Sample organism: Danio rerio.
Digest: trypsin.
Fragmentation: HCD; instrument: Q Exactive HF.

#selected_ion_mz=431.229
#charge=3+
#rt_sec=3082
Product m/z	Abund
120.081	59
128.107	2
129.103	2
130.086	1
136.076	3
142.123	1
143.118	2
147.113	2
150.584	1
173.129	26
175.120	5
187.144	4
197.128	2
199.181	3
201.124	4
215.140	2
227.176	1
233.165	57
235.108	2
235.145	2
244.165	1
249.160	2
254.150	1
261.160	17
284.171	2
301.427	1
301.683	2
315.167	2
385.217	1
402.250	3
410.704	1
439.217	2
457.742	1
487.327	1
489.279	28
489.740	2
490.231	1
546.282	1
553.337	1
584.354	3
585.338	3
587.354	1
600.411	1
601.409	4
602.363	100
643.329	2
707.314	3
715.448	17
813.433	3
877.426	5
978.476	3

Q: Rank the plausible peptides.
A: SIITGIEM[Oxidation]FHK
Match confidence: confident, 99%
Alternatives: n/a

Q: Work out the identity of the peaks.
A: immonium F 120.081, y_1-H2O+ 129.103, y_1-NH3+ 130.086, y_1+ 147.113, a_2+ 173.129, b_2+ 201.124, y_2+ 284.171, y_6++ 410.704, y_7++ 439.217, y_8-CH4SO++ 457.742, y_8++ 489.740, y_9++ 546.282, y_5+ 707.314, y_7+ 877.426, y_8+ 978.476

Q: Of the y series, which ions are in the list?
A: y1, y2, y5, y6, y7, y8 and y9.